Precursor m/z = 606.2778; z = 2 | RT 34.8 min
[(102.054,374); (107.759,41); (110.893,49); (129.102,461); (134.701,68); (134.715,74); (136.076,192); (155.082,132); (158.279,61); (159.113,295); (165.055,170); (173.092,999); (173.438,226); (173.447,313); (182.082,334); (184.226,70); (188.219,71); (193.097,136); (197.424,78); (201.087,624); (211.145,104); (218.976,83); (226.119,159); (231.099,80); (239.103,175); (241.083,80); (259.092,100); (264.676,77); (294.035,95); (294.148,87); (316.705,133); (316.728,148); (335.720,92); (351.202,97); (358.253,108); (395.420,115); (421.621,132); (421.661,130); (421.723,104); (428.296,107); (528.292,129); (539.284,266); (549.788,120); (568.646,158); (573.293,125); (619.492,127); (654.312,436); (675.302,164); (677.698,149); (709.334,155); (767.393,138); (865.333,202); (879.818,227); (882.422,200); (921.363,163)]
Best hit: AEEDLDKTAGY
Conf.: 99%
Not ruled out: n/a
Modified residues: none; Chemical formula: C51H78N12O22; Calculated monoisotopic mass: 1210.5354 Da; Precursor error: +4.7 ppm; Matched intensity: 38%; Bonds covered: 7 of 10; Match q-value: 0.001; Protein match: Leukemia inhibitory factor receptor (LIFR, P42702); Residues: 1018-1028; Precursor neutral mass: 1210.541 Da
Fragment ions:
m/z 102.054: imm E
m/z 136.076: imm Y
m/z 173.092: a2+
m/z 182.082: y1+
m/z 201.087: b2+
m/z 239.103: y2+
m/z 539.284: y5+
m/z 654.312: y6+
m/z 767.393: y7+
m/z 882.422: y8+

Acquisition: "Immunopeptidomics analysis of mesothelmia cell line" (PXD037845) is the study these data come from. Sample origin: Homo sapiens. Keep in mind that nobody digested this sample with a protease before measuring it. The instrument was Orbitrap Fusion.